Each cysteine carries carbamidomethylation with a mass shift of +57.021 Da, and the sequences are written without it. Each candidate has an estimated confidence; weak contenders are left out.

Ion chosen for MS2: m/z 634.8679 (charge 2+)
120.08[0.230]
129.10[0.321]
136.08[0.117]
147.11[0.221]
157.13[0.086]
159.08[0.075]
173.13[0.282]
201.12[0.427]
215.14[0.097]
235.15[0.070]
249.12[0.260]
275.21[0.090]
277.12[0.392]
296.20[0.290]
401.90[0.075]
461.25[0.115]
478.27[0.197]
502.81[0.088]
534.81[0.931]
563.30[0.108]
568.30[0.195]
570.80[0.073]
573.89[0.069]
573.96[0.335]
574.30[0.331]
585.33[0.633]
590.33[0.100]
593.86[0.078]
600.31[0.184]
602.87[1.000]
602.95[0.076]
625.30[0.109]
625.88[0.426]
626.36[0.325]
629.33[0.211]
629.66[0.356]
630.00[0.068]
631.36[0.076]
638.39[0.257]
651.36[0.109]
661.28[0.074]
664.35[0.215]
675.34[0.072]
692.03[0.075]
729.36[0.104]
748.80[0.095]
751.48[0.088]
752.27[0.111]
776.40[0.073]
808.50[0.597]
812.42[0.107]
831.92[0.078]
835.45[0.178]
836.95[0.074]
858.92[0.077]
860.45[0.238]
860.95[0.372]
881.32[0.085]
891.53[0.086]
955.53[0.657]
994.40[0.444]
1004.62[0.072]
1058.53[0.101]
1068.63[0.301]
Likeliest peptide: VTIM(ox)GIYSIKK (prob. 0.99)
Mods: oxidation on M4
Chemical formula: C58H101N13O16S
Error: +0.2 ppm
Share of listed intensity explained: 53%
From protein: DNA replication licensing factor MCM5 (MCM5, P33992)
Species: Homo sapiens
Peak annotations:
m/z 129.10: y1-18
m/z 136.08: Imm-Y
m/z 147.11: y1
m/z 173.13: a2
m/z 201.12: b2
m/z 215.14: internal TI
m/z 275.21: y2
m/z 296.20: b3-18
m/z 461.25: b4
m/z 478.27: y8(2+)
m/z 502.81: y9-64(2+)
m/z 534.81: y9(2+)
m/z 585.33: y10(2+)
m/z 602.87: p-64(2+)
m/z 626.36: p-17(2+)
m/z 631.36: b6
m/z 638.39: y5
m/z 751.48: y6
m/z 776.40: b7-18
m/z 808.50: y7
m/z 891.53: y8-64
m/z 955.53: y8
m/z 1004.62: y9-64
m/z 1068.63: y9

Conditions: organism=Homo sapiens. Enzymatic digestion was performed using trypsin. Fragmentation was carried out by HCD.